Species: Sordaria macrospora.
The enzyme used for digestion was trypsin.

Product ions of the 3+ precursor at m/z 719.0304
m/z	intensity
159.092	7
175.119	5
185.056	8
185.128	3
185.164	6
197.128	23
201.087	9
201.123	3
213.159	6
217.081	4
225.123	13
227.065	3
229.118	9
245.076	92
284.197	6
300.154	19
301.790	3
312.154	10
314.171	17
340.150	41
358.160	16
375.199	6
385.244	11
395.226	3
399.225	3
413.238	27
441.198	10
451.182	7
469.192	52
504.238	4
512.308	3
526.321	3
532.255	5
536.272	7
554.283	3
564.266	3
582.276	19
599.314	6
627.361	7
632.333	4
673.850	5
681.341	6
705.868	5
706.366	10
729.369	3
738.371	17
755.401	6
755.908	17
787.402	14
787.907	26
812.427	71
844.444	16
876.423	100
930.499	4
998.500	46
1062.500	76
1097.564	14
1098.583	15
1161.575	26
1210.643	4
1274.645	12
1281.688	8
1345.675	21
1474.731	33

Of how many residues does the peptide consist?
18 amino acid residues.

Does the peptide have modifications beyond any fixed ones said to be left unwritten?
Yes, it has cyclisation to pyroglutamate on the N-terminus and oxidation on M13.

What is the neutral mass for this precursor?
Neutral mass: 2154.069 Da; formula: (m/z − 1.00728) × 3.

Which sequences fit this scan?
(pyro)-QIDELVEAIVWPM(ox)KEAER (prob. 99%)

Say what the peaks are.
m/z 876.423: y7
m/z 245.076: internal DE
m/z 1062.500: y8
m/z 812.427: y7-CH4SO
m/z 469.192: b4
m/z 998.500: y8-CH4SO
m/z 340.150: b3
m/z 1474.731: y12
m/z 413.238: internal LVEA
m/z 787.907: y13++ isotope
m/z 1161.575: y9
m/z 197.128: a2
m/z 1345.675: y11
m/z 582.276: b5
m/z 300.154: internal VEA
m/z 314.171: internal EAI
m/z 358.160: internal IDE
m/z 1097.564: y9-CH4SO
m/z 787.402: y13++
m/z 225.123: b2
m/z 1274.645: y10
m/z 312.154: a3
m/z 441.198: a4
m/z 201.087: internal EA
m/z 229.118: internal ID
m/z 1281.688: y11-CH4SO
m/z 159.092: W immonium
m/z 451.182: b4-H2O
m/z 185.164: internal LV-CO
m/z 755.401: y13-CH4SO++
m/z 213.159: internal LV
m/z 375.199: y3
m/z 681.341: b6
m/z 284.197: internal AIV
m/z 175.119: y1
m/z 217.081: internal DE-CO
m/z 504.238: y4
m/z 632.333: y5
m/z 554.283: a5
m/z 185.128: internal AI
m/z 201.123: internal ID-CO
m/z 227.065: internal DE-H2O
m/z 564.266: b5-H2O